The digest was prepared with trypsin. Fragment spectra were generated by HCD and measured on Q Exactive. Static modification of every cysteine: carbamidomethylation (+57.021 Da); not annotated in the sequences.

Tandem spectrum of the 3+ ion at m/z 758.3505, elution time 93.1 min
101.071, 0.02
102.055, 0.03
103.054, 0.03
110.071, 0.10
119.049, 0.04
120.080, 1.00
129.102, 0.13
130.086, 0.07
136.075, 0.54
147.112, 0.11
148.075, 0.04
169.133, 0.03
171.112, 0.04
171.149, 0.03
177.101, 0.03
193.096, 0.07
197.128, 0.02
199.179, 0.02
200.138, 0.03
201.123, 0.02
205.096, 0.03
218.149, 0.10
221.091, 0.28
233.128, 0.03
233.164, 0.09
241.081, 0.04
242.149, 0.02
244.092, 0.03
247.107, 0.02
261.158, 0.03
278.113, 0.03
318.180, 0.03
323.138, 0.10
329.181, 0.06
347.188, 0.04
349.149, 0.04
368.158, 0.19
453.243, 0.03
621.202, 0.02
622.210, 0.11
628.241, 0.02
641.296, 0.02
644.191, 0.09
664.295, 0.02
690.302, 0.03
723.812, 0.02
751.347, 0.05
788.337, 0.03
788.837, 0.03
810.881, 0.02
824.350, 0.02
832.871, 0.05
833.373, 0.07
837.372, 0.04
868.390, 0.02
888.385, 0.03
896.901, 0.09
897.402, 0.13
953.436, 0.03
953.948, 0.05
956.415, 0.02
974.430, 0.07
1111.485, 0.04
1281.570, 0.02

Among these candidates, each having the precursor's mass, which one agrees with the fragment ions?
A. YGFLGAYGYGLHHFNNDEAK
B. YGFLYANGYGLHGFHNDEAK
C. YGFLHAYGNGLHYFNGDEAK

(A)

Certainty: firm
Annotated peaks:
imm(E)	102.055
imm(H)	110.071
imm(F)	120.080
y1-H2O	129.102
y1-NH3	130.086
imm(Y)	136.075
y1	147.112
int LG	171.112
int GF-CO	177.101
a2	193.096
y2-H2O	200.138
y2-NH3	201.123
int GF	205.096
y2	218.149
b2	221.091
int FL-CO	233.164
int LGA	242.149
int FL	261.158
int GYG	278.113
int GFL	318.180
y3-H2O	329.181
y3	347.188
int GAYG	349.149
b3	368.158
y11²⁺	641.296
y6	690.302
y13²⁺	751.347
y14-NH3²⁺	824.350
y14²⁺	832.871
y14²⁺ M+1	833.373
y7	837.372
y15²⁺	868.390
y16-NH3²⁺	888.385
y16²⁺	896.901
b16-H2O²⁺	897.402
y17²⁺	953.436
y8-H2O	956.415
y8	974.430
y9	1111.485